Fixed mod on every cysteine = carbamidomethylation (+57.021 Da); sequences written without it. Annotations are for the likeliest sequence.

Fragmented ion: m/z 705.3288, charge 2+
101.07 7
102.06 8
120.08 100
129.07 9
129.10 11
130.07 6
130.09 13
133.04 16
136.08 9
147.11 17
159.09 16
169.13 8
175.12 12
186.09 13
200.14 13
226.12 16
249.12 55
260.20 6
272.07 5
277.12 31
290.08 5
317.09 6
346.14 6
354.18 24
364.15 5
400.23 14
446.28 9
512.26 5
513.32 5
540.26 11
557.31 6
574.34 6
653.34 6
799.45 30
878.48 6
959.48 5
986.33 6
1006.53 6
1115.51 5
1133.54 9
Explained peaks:
| m/z | ion |
|---|---|
| 101.07 | imm Q |
| 102.06 | imm E |
| 120.08 | imm F |
| 129.10 | y1-H2O+ |
| 130.09 | y1-NH3+ |
| 133.04 | imm C(cam) |
| 147.11 | y1+ |
| 159.09 | imm W |
| 226.12 | int PQ |
| 249.12 | a2+ |
| 260.20 | y2+ |
| 277.12 | b2+ |
| 346.14 | b3-H2O+ |
| 354.18 | int PQQ |
| 364.15 | b3+ |
| 400.23 | y6++ |
| 446.28 | y3+ |
| 540.26 | int PQQW |
| 557.31 | y4-NH3+ |
| 574.34 | y4+ |
| 653.34 | int PQQWI |
| 799.45 | y6+ |
| 959.48 | y7+ |
| 1133.54 | y9+ |
Proposed peptide: FESSCPQQWIK [almost certain]
Molecular formula: C63H92N16O19S | Theoretical neutral mass: 1408.6445 Da | Error: -1.1 ppm | Measured neutral mass: 1408.643 Da | Order not shown by the fragments: F1-E2, P6-Q7

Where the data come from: organism=Homo sapiens. The sample: material: primary macrophages; treatment: influenza A virus infection (H3N2 Udorn); time: 6 h; extract: phosphopeptide enrichment (iron affinity); method: Q Exactive positive DDA top10 HCD, 110 min gradient. Fragmentation by HCD.